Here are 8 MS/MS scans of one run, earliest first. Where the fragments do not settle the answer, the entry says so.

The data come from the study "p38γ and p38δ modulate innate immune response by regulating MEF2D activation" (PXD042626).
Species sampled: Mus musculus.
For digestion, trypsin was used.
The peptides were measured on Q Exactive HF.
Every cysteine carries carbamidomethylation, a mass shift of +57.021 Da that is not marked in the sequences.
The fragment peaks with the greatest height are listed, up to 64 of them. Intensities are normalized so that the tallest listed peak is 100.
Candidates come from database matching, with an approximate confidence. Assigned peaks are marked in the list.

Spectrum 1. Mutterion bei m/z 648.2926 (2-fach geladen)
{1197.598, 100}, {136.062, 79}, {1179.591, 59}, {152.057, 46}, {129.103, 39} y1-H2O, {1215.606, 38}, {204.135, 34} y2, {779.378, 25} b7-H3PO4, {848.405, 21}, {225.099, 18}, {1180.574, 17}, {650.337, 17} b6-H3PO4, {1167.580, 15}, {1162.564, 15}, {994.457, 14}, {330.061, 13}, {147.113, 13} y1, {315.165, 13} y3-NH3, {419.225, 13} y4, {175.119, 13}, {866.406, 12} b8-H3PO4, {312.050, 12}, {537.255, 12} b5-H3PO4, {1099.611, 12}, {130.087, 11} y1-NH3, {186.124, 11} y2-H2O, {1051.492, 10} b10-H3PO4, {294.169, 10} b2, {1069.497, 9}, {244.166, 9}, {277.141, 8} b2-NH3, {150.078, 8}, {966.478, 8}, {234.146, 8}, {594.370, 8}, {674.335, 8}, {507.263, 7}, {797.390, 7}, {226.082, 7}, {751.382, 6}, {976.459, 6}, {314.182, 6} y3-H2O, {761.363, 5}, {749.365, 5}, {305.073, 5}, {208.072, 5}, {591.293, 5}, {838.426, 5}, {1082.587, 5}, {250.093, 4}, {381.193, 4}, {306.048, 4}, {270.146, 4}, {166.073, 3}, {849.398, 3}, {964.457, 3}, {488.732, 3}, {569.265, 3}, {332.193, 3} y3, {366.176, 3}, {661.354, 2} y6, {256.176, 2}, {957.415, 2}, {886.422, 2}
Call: HRSS(+79.97)SLESQGK (50%); else HRSSS(+79.97)LESQGK (30%); else HRS(+79.97)SSLESQGK (15%)
These differ only in where the modification sits.

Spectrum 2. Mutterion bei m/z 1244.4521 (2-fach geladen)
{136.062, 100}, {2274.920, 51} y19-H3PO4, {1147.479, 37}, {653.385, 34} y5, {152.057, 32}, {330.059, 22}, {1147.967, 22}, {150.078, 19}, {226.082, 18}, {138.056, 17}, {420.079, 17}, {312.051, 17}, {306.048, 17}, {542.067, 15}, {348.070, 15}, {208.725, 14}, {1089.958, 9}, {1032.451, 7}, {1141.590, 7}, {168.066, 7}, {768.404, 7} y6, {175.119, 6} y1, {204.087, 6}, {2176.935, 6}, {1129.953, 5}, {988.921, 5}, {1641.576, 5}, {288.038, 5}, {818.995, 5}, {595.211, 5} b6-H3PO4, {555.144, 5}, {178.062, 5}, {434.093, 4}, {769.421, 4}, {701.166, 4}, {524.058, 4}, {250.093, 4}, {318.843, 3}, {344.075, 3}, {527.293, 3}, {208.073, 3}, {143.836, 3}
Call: DDS(+79.97)HSAEDS(+79.97)EDEKDDHKNVR (45%); else DDSHS(+79.97)AEDS(+79.97)EDEKDDHKNVR (40%)
These differ only in where the modification sits.

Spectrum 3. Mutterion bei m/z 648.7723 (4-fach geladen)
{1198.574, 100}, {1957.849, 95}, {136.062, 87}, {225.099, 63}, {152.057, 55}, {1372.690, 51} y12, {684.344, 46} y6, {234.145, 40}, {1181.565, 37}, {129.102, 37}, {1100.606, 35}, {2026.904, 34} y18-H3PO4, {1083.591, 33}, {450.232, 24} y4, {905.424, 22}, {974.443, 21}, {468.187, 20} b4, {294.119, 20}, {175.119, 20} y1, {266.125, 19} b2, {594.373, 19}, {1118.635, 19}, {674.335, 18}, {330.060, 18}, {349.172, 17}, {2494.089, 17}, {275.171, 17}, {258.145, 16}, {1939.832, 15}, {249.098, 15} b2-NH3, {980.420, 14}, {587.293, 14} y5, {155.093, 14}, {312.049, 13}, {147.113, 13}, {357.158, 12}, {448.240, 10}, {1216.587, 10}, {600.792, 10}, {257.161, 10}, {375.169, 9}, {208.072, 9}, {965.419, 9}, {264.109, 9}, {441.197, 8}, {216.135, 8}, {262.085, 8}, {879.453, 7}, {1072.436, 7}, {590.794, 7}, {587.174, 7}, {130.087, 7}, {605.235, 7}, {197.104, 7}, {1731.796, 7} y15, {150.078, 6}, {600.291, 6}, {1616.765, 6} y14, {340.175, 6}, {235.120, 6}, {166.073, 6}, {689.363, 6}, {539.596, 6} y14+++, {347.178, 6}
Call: HQSDPS(+79.97)EDEDERSTSKPHSTSR (70%); else HQS(+79.97)DPSEDEDERSTSKPHSTSR (15%)
These differ only in where the modification sits.

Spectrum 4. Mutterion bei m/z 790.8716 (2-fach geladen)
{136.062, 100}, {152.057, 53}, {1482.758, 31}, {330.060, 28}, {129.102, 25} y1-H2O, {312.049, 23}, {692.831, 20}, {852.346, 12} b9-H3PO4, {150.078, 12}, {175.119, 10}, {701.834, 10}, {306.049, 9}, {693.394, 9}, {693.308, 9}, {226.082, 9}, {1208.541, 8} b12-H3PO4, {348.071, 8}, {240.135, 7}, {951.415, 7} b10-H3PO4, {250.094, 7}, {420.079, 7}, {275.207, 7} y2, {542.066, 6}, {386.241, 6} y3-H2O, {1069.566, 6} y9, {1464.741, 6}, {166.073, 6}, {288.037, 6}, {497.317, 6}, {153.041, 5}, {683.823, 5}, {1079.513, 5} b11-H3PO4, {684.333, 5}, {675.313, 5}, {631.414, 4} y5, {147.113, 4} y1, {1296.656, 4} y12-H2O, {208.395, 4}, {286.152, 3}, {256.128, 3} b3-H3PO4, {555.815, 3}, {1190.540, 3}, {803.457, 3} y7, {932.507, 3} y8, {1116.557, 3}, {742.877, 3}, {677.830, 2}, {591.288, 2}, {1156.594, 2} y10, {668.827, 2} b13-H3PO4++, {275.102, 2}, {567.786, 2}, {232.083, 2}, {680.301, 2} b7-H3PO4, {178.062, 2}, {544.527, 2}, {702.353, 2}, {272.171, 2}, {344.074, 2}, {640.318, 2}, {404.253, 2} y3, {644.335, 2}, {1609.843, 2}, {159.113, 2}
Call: S(+79.97)VSASHEGDVKEKK (75%); else SVS(+79.97)ASHEGDVKEKK (15%)
These differ only in where the modification sits.

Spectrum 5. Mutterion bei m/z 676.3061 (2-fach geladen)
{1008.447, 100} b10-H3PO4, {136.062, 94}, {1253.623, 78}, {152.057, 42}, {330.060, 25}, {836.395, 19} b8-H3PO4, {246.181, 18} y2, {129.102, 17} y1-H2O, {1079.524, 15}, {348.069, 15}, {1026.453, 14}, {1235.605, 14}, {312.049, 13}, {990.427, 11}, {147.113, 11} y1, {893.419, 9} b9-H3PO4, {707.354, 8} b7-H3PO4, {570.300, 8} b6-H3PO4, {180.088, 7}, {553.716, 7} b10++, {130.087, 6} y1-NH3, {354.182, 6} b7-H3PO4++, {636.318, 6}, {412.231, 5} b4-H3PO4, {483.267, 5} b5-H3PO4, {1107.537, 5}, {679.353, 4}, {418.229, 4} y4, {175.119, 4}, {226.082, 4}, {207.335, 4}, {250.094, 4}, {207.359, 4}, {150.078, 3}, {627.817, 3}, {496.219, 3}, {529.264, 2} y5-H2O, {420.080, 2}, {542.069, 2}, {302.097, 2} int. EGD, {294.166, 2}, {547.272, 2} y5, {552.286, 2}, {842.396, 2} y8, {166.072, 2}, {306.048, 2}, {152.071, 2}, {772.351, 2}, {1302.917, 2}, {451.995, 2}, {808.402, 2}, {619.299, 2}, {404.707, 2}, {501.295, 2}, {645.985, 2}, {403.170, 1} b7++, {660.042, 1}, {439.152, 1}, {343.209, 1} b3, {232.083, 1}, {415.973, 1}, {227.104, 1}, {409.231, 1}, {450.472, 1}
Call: RSVS(+79.97)ASHEGDVK (98%)
Mass error: +3.5 ppm | Explained intensity: 37%

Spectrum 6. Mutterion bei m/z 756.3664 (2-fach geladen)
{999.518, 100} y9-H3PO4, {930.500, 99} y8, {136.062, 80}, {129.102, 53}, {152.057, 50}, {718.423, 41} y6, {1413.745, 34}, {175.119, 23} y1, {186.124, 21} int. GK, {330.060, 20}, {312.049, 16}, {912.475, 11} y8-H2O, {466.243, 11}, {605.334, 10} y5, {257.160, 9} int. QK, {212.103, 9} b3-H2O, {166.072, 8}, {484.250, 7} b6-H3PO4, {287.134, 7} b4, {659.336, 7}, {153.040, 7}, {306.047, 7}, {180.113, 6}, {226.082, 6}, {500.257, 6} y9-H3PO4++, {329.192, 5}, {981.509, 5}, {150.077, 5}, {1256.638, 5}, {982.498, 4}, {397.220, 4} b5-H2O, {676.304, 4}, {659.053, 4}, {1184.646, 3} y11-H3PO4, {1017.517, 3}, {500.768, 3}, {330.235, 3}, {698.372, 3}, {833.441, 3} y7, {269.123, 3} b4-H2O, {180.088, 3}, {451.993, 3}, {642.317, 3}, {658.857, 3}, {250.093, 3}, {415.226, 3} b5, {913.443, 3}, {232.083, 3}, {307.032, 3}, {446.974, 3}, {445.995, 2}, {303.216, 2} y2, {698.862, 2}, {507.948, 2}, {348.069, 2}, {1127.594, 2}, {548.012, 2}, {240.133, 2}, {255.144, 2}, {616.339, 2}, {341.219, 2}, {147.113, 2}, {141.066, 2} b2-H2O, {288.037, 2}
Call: GTAGKS(+79.97)PDLSSQKR (99%)
Mass error: +2.8 ppm | Explained intensity: 48%

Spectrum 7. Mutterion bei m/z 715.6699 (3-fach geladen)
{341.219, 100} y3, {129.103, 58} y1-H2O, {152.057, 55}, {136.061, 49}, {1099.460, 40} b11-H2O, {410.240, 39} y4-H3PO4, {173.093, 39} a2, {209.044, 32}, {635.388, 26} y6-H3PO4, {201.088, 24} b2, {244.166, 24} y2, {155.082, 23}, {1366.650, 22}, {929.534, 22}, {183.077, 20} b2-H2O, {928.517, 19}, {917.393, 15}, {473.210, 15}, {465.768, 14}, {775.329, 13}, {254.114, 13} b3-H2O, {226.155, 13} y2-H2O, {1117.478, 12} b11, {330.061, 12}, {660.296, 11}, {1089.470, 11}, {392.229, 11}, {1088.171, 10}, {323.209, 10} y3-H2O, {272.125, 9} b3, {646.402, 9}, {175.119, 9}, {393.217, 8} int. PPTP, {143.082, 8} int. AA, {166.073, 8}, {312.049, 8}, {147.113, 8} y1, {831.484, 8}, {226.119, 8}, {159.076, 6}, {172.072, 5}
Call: EAAADTSGREEPPTPKS(+79.97)PPK (90%)
Mass error: +4.3 ppm | Explained intensity: 53%

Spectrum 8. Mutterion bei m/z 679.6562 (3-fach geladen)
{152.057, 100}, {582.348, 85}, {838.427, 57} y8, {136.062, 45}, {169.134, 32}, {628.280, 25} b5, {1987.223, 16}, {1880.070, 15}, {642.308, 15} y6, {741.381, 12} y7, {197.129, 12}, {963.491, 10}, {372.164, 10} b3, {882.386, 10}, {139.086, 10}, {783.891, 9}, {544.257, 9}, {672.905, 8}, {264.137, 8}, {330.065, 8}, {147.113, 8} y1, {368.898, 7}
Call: YAHQQPPS(+79.97)PLPVYSSSAK (90%)
Mass error: +3.1 ppm | Explained intensity: 25%